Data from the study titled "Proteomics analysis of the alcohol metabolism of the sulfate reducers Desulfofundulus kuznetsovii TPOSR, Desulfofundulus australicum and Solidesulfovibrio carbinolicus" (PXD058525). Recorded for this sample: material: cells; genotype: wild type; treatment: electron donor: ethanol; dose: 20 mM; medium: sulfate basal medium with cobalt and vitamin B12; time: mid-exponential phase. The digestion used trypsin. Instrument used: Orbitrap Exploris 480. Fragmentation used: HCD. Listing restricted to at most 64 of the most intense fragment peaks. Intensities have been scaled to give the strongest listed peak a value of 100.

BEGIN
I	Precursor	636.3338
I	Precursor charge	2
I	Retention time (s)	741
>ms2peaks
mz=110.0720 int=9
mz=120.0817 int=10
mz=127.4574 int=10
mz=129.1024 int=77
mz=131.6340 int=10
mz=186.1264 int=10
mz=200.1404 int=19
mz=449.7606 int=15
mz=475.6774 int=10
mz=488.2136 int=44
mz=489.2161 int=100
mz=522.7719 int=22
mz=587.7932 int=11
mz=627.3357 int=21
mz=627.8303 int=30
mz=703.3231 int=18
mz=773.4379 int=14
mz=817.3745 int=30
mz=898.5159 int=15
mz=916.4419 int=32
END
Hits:
1. NLKVNPDNMAR (probable)
Modifications: none
Formula: C52H90N18O17S
Calculated monoisotopic mass: 1270.6452 Da
Mass error: +6.2 ppm
Matched intensity: 28%
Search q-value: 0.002
Measured neutral mass: 1270.653 Da
Matched peaks: 200.1404 (a2), 522.7719 (y9++), 627.3357 (precursor-H2O++), 703.3231 (y6), 817.3745 (y7), 916.4419 (y8)